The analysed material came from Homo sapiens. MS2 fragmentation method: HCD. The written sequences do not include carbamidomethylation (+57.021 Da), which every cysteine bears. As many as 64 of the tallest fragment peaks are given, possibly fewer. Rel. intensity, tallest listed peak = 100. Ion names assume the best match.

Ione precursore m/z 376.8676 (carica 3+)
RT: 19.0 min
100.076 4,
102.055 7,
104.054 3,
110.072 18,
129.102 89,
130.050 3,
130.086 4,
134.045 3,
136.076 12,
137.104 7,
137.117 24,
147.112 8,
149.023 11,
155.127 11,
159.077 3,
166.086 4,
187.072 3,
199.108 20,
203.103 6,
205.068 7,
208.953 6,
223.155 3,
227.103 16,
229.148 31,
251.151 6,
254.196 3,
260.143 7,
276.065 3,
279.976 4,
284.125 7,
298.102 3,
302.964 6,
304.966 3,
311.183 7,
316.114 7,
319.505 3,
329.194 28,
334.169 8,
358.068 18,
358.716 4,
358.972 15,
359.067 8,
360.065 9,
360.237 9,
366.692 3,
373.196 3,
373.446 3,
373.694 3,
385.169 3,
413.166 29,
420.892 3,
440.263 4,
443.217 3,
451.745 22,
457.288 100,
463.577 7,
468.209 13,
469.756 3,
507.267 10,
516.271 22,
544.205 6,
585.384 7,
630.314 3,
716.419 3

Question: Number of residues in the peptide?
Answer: Its length is 10 residues.

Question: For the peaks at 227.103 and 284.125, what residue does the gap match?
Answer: They sit 57.022 apart, and that matches glycine (G) (residue mass 57.021).

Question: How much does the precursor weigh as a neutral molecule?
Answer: 1127.581 Da. Working: subtract the proton mass 1.00728 from the m/z, then multiply by 3.

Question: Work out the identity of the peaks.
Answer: 147.112 -> y1, 360.237 -> y3, 457.288 -> y4, 229.148 -> y4²⁺, 585.384 -> y5, 716.419 -> y6, 358.716 -> y6²⁺, 451.745 -> y8²⁺, 516.271 -> y9²⁺, 227.103 -> b2, 284.125 -> b3, 413.166 -> b4, 544.205 -> b5, 129.102 -> y1-H2O, 130.086 -> y1-NH3, 440.263 -> y4-NH3, 507.267 -> y9-H2O²⁺, 199.108 -> a2, 385.169 -> a4, 159.077 -> int(EG-CO), 187.072 -> int(EG), 260.143 -> int(MK), 298.102 -> int(EGE-H2O), 311.183 -> int(PGR), 316.114 -> int(EGE), 102.055 -> imm E, 104.054 -> imm M

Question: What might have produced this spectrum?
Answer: PEGEMKPGRK
Posterior probability: 0.99

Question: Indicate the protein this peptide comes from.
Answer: Activated RNA polymerase II transcriptional coactivator p15 (SUB1, P53999), residues 92 to 101.

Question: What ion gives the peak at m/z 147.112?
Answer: m/z 147.112 corresponds to y1, i.e. the last residue (K), charge 1+.

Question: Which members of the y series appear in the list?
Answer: y1, y3, y4, y5, y6, y8 and y9.